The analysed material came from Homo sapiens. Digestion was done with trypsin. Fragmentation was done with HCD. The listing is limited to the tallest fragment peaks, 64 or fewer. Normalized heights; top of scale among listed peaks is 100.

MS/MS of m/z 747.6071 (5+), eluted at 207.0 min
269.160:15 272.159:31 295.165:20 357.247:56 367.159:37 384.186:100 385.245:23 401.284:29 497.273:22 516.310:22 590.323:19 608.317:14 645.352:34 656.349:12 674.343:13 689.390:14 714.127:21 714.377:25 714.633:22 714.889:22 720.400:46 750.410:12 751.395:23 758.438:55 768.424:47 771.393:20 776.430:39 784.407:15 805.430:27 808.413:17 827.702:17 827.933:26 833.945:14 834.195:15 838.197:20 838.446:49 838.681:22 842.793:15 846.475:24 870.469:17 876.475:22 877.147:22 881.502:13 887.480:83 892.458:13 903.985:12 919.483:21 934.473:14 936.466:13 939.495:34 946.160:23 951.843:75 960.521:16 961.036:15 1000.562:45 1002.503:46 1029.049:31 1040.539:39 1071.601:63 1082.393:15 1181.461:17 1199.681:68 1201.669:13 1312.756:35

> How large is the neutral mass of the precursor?
3732.999 Da, where the mass equals 5 times (m/z − 1.00728).

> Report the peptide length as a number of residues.
A total of 32 residues.

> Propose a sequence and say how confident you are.
#1 (+43.01)-LTGIPKDLPETLNELHLDHNKIQAIELEDLLR - near certain, 99%

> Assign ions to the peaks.
y3 (401.284) | y4 (516.310) | y5 (645.352) | y6 (758.438) | y7 (887.480) | y8 (1000.562) | y9 (1071.601) | y10 (1199.681) | y11 (1312.756) | y14++ (846.475) | y15++ (903.985) | y16++ (960.521) | y17++ (1029.049) | y21+++ (842.793) | y22+++ (876.475) | y23+++ (919.483) | y24+++ (951.843) | b7 (768.424) | b8 (881.502) | y7-NH3 (870.469) | b7-H2O (750.410) | b7-NH3 (751.395) | int(TGI) (272.159)

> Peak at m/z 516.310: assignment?
The annotation at m/z 516.310 is y4, which stands for the last 4 residues (DLLR), charge 1+.

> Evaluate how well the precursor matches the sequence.
Calc. m/z 747.6083, error -1.6 ppm.

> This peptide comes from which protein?
Biglycan (BGN, P21810), residues 220 to 251.